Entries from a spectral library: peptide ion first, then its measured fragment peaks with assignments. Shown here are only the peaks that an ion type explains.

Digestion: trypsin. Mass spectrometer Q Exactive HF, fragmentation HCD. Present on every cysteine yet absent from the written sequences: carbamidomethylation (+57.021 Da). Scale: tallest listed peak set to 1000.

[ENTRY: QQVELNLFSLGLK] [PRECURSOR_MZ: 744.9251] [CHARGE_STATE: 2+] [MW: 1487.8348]
m/e                relative abundance assignment
========================================================
1325.711           32                 b12-NH3
1232.724           566                y11
1211.635           73                 b11-H2O
1133.659           588                y10
1115.634           49                 y10-H2O
1004.614           552                y9
987.594            29                 y9-NH3
891.527            680                y8
808.415            123                b7-NH3
807.437            44                 b7-H2O
777.485            246                y7
735.919            1000               precursor-H2O(2+)
694.351            46                 b6-H2O
671.893            28                 y12-H2O(2+)
664.403            369                y6
581.295            100                b5-NH3
580.308            22                 b5-H2O
517.336            367                y5
485.233            25                 b4
468.209            386                b4-NH3
467.224            82                 b4-H2O
430.301            153                y4
357.179            44                 internal QVE
356.192            126                b3
342.204            30                 internal VEL
339.165            729                b3-NH3
338.181            138                b3-H2O
317.218            367                y3
260.196            90                 y2
257.124            398                b2
240.097            734                b2-NH3
239.114            357                b2-H2O
229.117            266                internal VE
228.134            35                 internal QV
201.123            49                 internal SL
200.138            38                 internal QV-CO
147.113            197                y1
130.086            49                 y1-NH3
129.102            96                 y1-H2O
101.071            113                a1
END
Confidence: very high, 99%

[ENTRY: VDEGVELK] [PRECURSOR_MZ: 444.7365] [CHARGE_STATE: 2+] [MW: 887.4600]
m/e                relative abundance assignment
========================================================
789.398            884                y7
771.391            67                 y7-H2O
674.371            593                y6
656.366            131                y6-H2O
545.329            339                y5
415.184            82                 internal EGVE
401.167            74                 b4
389.239            166                y3
371.229            142                y3-H2O
302.100            160                internal DEG
286.139            98                 internal EGV
260.197            1000               y2
242.186            101                y2-H2O
215.101            388                b2
187.108            381                a2
147.113            573                y1
130.086            201                y1-NH3
129.102            485                y1-H2O
102.056            76                 immonium E
END
Confidence: very high, 99%

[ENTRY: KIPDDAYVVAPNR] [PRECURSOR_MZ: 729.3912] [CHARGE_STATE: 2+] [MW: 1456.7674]
m/e                relative abundance assignment
========================================================
1216.597           1000               y11
818.462            220                y7
655.394            242                y6
608.805            126                y11(2+)
576.801            75                 b11-NH3(2+)
556.315            241                y5
457.253            252                y4
399.150            84                 internal PDDA
386.213            82                 y3
328.114            93                 internal PDD
242.186            243                b2
175.119            77                 y1
136.076            215                immonium Y
END
Confidence: very high, 99%